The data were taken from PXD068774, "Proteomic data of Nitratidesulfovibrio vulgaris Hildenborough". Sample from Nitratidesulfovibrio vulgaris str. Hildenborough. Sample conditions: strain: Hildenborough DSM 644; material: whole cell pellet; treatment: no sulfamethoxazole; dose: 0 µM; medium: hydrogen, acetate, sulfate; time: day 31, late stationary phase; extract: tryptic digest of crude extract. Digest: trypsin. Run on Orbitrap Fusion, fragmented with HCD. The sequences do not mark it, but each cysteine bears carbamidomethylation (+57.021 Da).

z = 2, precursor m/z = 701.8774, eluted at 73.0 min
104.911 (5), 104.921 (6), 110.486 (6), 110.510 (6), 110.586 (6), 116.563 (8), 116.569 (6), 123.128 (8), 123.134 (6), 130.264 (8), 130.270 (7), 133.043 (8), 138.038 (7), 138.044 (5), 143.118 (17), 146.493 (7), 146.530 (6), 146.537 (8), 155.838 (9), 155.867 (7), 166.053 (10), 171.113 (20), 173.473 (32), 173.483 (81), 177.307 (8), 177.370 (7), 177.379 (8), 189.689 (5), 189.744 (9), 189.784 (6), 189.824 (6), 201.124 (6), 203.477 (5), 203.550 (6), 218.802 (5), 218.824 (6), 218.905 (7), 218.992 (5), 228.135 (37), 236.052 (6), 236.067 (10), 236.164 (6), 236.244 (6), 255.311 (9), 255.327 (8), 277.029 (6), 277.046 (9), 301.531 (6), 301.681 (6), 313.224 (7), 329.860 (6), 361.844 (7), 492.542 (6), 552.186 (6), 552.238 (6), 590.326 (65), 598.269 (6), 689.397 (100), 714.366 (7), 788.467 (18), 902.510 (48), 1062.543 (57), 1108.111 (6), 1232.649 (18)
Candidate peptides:
* VAGLCNVVGSSIAR (confidence 99%)
PTMs: only the fixed ones
Molecular formula: C58H103N19O19S
Theoretical neutral mass: 1401.7398 Da
Matched intensity: 48%
Bond coverage: 7 of 13
Source protein: Glutamine--fructose-6-phosphate aminotransferase [isomerizing] (glmS, Q726F2)
Location: 370-383
Species: Nitratidesulfovibrio vulgaris
Observed mass: 1401.740 Da
Interpreted peaks: 133.043 [immonium C(cam)] | 143.118 [a2+] | 171.113 [b2+] | 201.124 [int SI] | 228.135 [b3+] | 590.326 [y6+] | 598.269 [b6-NH3+] | 689.397 [y7+] | 714.366 [b7+] | 788.467 [y8+] | 902.510 [y9+] | 1062.543 [y10+] | 1232.649 [y12+]